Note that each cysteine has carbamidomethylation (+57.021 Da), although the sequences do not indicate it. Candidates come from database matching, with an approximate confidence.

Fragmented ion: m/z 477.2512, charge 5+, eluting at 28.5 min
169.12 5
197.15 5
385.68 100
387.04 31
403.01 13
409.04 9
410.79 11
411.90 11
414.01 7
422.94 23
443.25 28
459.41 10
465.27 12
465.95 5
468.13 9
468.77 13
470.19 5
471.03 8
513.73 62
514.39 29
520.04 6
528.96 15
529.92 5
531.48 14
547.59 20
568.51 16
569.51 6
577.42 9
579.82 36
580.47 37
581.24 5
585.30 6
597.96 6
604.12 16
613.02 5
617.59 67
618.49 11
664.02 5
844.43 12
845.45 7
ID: AKSELTLTPDPAPPM[Oxidation]AHSPLHR
Certainty: high, 90%
Runners-up: none close
Mods: oxidation on M15; Molecular formula: C104H168N30O32S; Error: +1.4 ppm; Intensity explained: 38%; Cleavages seen: 7 of 21; Measured neutral mass: 2381.220 Da; Residues the ladder does not order: A1-T6, P9-D10, P14-R22
Assigned peaks:
513.73,y14+++
579.82,y10++
443.25,y12+++
422.94,b8++
547.59,y15+++
568.51,b11-H2O++
528.96,b10++
531.48,y9++
844.43,b8+
410.79,y11+++
577.42,b11++
845.45,b8+ isotope
585.30,y16+++
664.02,y12++

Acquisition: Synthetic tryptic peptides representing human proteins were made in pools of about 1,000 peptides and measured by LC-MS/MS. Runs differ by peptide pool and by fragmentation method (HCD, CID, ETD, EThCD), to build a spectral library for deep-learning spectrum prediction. Experimental condition: run type: standard; material: synthetic tryptic peptide pool. Setup: Orbitrap Fusion ETD, CID. MS2 resolution: low (0.5 m/z tolerance). Material: synthetic peptides.